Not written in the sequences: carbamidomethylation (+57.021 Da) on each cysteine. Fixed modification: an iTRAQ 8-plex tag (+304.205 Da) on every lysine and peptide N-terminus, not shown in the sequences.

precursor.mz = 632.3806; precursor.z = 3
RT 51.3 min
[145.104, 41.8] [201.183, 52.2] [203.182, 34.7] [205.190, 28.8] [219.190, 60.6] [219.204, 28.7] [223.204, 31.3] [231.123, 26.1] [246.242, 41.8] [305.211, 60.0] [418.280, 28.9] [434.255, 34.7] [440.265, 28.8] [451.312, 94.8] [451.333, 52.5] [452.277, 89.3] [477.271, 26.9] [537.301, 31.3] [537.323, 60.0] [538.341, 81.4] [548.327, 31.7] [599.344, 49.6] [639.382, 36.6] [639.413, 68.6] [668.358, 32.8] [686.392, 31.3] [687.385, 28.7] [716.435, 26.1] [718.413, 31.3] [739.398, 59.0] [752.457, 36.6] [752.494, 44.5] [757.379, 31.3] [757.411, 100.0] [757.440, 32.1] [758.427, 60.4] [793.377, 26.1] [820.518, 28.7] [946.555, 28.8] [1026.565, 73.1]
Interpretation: FFSAVSTVLTSK - 90%
Monoisotopic mass: 1894.1025 Da | Error: +9.2 ppm | Intensity explained: 42% | Bonds covered: 8 of 11 | Precursor neutral mass: 1894.120 Da
Fragment matches:
757.411 → b4
451.312 → y1
452.277 → b1
538.341 → y2
1026.565 → b7-H2O
305.211 → whole tag
739.398 → b4-H2O
599.344 → b2
752.494 → y4
639.382 → y3
668.358 → b3-H2O
686.392 → b3

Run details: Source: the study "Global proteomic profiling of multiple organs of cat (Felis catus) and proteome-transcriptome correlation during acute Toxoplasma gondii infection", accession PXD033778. Sample: Felis catus. Experimental condition: time: 7 days post-infection. The peptides result from digestion with trypsin. Spectra from TripleTOF 5600.